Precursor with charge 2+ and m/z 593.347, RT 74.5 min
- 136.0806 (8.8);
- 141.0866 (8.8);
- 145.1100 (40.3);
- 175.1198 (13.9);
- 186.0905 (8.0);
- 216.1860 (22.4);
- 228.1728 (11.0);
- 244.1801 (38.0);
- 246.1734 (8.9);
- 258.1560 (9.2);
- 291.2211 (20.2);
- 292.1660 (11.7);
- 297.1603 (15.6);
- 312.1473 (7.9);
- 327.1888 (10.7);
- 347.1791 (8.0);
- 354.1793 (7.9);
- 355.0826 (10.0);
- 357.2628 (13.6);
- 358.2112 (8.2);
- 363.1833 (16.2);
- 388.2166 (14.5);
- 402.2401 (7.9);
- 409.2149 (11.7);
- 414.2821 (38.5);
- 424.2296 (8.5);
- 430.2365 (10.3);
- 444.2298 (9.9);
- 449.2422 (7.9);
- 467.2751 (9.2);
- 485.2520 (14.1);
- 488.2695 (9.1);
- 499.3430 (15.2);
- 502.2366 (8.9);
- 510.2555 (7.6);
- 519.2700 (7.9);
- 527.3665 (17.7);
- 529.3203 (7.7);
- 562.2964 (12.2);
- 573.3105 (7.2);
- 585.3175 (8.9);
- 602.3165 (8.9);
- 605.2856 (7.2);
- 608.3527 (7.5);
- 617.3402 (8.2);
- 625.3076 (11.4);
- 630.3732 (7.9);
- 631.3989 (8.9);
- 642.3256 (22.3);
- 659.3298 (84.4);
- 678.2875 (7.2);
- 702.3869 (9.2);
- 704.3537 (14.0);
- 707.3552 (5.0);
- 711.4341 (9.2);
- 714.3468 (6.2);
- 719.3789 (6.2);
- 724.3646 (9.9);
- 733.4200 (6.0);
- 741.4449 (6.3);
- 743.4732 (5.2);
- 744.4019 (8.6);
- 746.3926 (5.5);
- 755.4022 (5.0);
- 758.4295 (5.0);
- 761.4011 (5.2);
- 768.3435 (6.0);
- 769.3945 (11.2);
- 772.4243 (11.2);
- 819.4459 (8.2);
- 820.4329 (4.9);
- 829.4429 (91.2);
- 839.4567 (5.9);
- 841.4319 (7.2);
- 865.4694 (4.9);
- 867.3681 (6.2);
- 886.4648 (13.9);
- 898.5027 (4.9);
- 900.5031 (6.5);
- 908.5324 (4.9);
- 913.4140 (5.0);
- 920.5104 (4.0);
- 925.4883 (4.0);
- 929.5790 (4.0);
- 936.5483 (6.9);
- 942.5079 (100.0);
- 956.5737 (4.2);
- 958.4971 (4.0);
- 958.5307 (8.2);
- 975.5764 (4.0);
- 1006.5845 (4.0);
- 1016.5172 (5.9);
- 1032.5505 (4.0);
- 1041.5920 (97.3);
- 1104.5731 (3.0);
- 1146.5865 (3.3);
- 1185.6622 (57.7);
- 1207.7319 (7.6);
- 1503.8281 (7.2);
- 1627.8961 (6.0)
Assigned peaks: 942.51 [y9+] | 829.44 [y8+] | 659.33 [y6+] | 145.11 [whole tag] | 414.28 [b3+] | 244.18 [b1+] | 216.19 [a1+] | 527.37 [b4+] | 363.18 [y3+] | 175.12 [y1+] | 357.26 [b2+] | 772.42 [y7+] | 354.18 [int. PAQG] | 925.49 [y9-NH3+]
Top candidate: (itraq4)-VIGIPAQGMR (very high)
Theoretical neutral mass: 1184.6821 Da; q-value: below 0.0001; Source protein: FprA family A-type flavoprotein (DN052_14570, A0A2W1K0I8); Protein positions: 115-124; Taxon: Acidithiobacillus ferrooxidans; Precursor neutral mass: 1184.679 Da

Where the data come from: Sample origin: Acidithiobacillus ferrooxidans ATCC 53993. Sample conditions: strain: ATCC 53993; material: cells; itraq mix: control (114), adapted to 100 mM CdSO4 (115), 60 min shock in 75 mM CdSO4 (116). The protease here was trypsin. Analysis was carried out on TripleTOF 5600.